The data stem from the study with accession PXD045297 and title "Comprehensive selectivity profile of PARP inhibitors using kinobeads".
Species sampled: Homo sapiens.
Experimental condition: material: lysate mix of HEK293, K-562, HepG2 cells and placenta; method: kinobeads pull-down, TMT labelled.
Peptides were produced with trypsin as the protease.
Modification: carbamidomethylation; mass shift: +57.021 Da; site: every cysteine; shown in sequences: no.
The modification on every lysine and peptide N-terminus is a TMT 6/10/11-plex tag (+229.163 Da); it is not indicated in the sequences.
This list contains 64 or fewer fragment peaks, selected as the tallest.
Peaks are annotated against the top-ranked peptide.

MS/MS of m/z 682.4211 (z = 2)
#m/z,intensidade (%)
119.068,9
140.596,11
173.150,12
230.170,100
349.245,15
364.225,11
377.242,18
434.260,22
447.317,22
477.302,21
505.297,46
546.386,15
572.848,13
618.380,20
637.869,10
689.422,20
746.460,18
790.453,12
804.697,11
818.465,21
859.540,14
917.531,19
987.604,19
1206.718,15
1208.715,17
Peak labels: 230.170 (cleaved tag) | 349.245 (a1) | 377.242 (b1) | 434.260 (b2) | 447.317 (y2) | 477.302 (a3) | 505.297 (b3) | 546.386 (y3) | 618.380 (b4) | 689.422 (b5) | 746.460 (y5) | 818.465 (b6) | 859.540 (y6) | 917.531 (b7) | 987.604 (y8)
Rank 1: FGALAEVAK
ID confidence: 99%
Modifications: only the fixed ones; Error: -0.0 ppm; Backbone bonds with an ion: 7 of 8; Species: Homo sapiens; Measured neutral mass: 1362.828 Da; Stretches of unproven order: A8-K9